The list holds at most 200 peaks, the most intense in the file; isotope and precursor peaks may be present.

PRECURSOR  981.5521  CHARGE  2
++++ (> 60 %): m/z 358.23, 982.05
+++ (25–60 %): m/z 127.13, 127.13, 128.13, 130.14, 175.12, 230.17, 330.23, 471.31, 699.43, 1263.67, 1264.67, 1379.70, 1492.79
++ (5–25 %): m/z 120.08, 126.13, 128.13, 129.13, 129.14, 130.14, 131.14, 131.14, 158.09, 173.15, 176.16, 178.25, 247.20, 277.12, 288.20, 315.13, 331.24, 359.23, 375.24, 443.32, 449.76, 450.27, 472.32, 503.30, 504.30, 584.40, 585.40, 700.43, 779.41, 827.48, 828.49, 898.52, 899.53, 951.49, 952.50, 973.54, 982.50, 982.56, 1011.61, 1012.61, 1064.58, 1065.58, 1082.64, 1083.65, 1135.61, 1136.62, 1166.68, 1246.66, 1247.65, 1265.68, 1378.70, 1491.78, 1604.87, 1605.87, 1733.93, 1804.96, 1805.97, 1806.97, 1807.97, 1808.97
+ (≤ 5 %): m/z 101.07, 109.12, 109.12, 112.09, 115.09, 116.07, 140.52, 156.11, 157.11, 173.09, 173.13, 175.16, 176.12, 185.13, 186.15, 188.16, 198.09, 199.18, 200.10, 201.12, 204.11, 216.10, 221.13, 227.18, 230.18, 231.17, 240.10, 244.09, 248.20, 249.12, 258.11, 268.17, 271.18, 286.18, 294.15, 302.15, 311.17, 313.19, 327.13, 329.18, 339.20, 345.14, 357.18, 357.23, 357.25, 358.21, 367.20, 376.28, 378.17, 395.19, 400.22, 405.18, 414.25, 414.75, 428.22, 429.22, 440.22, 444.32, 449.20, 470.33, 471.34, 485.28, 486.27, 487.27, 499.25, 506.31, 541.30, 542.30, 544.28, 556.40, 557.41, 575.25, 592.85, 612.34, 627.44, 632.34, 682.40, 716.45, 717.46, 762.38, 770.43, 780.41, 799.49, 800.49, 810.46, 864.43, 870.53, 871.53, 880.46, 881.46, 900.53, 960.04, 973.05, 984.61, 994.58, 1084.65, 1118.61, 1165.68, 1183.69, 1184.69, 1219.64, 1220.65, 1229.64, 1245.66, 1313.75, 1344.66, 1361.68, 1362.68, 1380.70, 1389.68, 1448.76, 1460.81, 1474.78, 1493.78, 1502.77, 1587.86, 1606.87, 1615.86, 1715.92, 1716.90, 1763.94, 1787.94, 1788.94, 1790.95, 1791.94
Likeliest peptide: [+229.1629]-QIIDQALATFEQSLR
Estimated probability: 99%
Lower-ranked matches: nothing close
Mods: a TMT 6/10/11-plex tag on the N-terminus | Calculated monoisotopic mass: 1961.0785 Da | Protein match: Methyl-accepting chemotaxis sensory transducer (Dhaf_3774, B8FRN0) | Protein positions: 94-108 | Protein's organism: Desulfitobacterium hafniense | Residues whose order the peaks leave open: none
Matched peaks:
175.12	y1
288.20	y2
375.24	y3
503.30	y4
632.34	y5
779.41	y6
880.46	y7
951.49	y8
1064.58	y9
1135.61	y10
1263.67	y11
1378.70	y12
1491.78	y13
1604.87	y14
358.23	b1
471.31	b2
584.40	b3
699.43	b4
827.48	b5
898.52	b6
1011.61	b7
1082.64	b8
1183.69	b9
1587.86	b12
157.11	y1-H2O
158.09	y1-NH3
271.18	y2-NH3
357.23	y3-H2O
358.21	y3-NH3
485.28	y4-H2O
486.27	y4-NH3
762.38	y6-NH3
1245.66	y11-H2O
1246.66	y11-NH3
1361.68	y12-NH3
682.40	b4-NH3
810.46	b5-NH3
994.58	b7-NH3
1165.68	b9-H2O
330.23	a1
443.32	a2
556.40	a3
799.49	a5
870.53	a6
173.09	AT internal
173.13	SL-CO internal
185.13	AL internal
198.09	QS-H2O internal
199.18	II-CO internal
200.10	QA internal
201.12	SL internal
216.10	QS internal
221.13	TF-CO internal
227.18	II internal
240.10	EQ-H2O internal
244.09	DQ internal
249.12	TF internal
258.11	EQ internal
268.17	LAT-H2O internal
277.12	FE internal
286.18	LAT internal
311.17	QSL-H2O internal
313.19	QAL internal
315.13	DQA internal
327.13	EQS-H2O internal
329.18	QSL internal
345.14	EQS internal
357.18	IDQ internal
378.17	TFE internal
405.18	FEQ internal
428.22	IDQA internal
449.20	ATFE internal
101.07	imm. Q
112.09	imm. R-NH3
120.08	imm. F
230.17	tag ion
126.13	reporter ion
127.13	reporter ion
127.13	reporter ion
128.13	reporter ion
128.13	reporter ion
129.13	reporter ion
129.14	reporter ion
130.14	reporter ion
130.14	reporter ion
131.14	reporter ion
131.14	reporter ion
176.12	y1 13C
231.17	tag ion 13C
331.24	a1 13C
359.23	b1 13C
429.22	IDQA internal 13C
444.32	a2 13C
472.32	b2 13C
487.27	y4-NH3 13C
504.30	y4 13C
557.41	a3 13C
585.40	b3 13C
700.43	b4 13C
780.41	y6 13C
800.49	a5 13C
828.49	b5 13C
871.53	a6 13C
881.46	y7 13C
899.53	b6 13C
900.53	b6 13C2
952.50	y8 13C
1012.61	b7 13C
1083.65	b8 13C
1084.65	b8 13C2
1184.69	b9 13C
1247.65	y11-NH3 13C
1362.68	y12-NH3 13C

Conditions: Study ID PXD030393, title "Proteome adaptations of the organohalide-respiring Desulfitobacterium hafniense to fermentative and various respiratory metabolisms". Species of origin: Desulfitobacterium hafniense DCB-2. The peptides come from proteins digested with trypsin. Fragmentation: HCD; instrument: Orbitrap Fusion Lumos.